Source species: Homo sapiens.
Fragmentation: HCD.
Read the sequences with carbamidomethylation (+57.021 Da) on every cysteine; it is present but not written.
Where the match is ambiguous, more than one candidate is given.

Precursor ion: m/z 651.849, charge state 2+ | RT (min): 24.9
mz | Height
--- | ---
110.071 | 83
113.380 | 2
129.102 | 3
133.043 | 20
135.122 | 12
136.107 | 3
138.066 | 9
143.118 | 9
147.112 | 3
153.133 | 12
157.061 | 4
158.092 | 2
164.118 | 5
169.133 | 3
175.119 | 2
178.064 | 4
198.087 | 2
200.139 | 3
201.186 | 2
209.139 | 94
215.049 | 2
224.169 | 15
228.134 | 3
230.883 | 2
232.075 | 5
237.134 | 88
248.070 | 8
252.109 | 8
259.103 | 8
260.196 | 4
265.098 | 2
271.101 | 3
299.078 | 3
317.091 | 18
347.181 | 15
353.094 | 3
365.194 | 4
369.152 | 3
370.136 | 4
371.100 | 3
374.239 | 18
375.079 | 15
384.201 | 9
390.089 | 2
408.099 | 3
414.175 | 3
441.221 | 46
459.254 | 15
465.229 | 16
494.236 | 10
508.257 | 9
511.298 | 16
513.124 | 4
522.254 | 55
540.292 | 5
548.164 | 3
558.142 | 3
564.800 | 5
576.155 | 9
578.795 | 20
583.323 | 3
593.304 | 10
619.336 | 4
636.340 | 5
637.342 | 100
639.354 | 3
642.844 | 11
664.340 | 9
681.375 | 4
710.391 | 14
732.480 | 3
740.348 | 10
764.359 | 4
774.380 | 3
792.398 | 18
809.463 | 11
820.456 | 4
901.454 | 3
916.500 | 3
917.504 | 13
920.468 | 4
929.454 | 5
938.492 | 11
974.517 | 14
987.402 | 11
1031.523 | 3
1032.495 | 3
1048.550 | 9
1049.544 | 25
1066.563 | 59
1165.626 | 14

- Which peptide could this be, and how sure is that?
  HVQEVAQHNLK (prob. 99%)

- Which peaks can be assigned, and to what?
  y1 (147.112) | y2 (260.196) | y3 (374.239) | y4 (511.298) | y5 (639.354) | y6 (710.391) | y7 (809.463) | y8 (938.492) | y9 (1066.563) | y10 (1165.626) | y10^2 (583.323) | b2 (237.134) | b3 (365.194) | b4 (494.236) | b5 (593.304) | b6 (664.340) | b7 (792.398) | b8 (929.454) | b8^2 (465.229) | b9^2 (522.254) | b10^2 (578.795) | y1-18 (129.102) | y9-18 (1048.550) | y9-17 (1049.544) | b3-18 (347.181) | b7-18 (774.380) | a2 (209.139) | p-18^2 (642.844) | internal VQ-28 (200.139) | internal VQ (228.134) | internal HN (252.109) | Imm-H (110.071)

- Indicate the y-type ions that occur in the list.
  y1, y2, y3, y4, y5, y6, y7, y8, y9 and y10.